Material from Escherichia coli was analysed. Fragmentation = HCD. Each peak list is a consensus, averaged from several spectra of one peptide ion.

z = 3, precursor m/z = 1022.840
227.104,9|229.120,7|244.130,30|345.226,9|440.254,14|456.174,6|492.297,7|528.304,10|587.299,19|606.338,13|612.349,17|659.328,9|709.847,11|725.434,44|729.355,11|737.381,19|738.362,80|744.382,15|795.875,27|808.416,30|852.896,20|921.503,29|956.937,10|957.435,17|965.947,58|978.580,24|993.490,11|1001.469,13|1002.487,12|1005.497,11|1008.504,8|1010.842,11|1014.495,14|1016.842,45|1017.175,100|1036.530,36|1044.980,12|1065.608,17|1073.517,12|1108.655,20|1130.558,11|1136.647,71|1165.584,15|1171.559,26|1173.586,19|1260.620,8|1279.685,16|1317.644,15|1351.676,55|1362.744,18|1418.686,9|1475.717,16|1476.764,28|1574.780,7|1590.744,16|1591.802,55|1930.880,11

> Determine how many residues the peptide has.
It has 29 residues.

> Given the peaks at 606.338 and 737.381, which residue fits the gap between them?
Between the peaks lies a gap of 131.043, matching methionine (M), for which the residue mass is 131.040.

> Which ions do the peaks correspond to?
{"y(3)+": 345.226, "y(4)+": 492.297, "y(5)+": 606.338, "y(6)+": 737.381, "y(7)+": 808.416, "y(8)+": 921.503, "y(9)+": 1036.530, "y(10)+": 1173.586, "y(10)++": 587.299, "y(11)+": 1260.620, "y(12)+": 1317.644, "y(12)++": 659.328, "y(13)+": 1418.686, "y(13)++": 709.847, "y(14)+": 1475.717, "y(14)++": 738.362, "y(15)+": 1590.744, "y(15)++": 795.875, "y(16)++": 852.896, "y(18)+": 1930.880, "y(18)++": 965.947, "y(19)++": 1001.469, "y(20)++": 1044.980, "y(23)++": 1171.559, "b(2)+": 229.120, "b(5)+": 612.349, "b(6)+": 725.434, "b(8)++": 440.254, "b(9)+": 978.580, "b(10)+": 1065.608, "b(11)+": 1136.647, "b(13)+": 1362.744, "b(15)+": 1591.802, "b(21)++": 1073.517, "b(23)++": 1165.584, "y(14)-H2O++": 729.355, "y(18)-H2O++": 956.937, "y(18)-NH3++": 957.435, "b(15)-NH3+": 1574.780, "a(11)+": 1108.655, "precursor-H2O+++": 1016.842, "precursor-NH3+++": 1017.175, "int(PE)": 227.104, "int(GVS)": 244.130, "int(PENN(+0.98))": 456.174}

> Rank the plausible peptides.
EVLNRIPGVSAPENN(+0.98)GTGSHDLAMNFGIR
Conf.: 0.99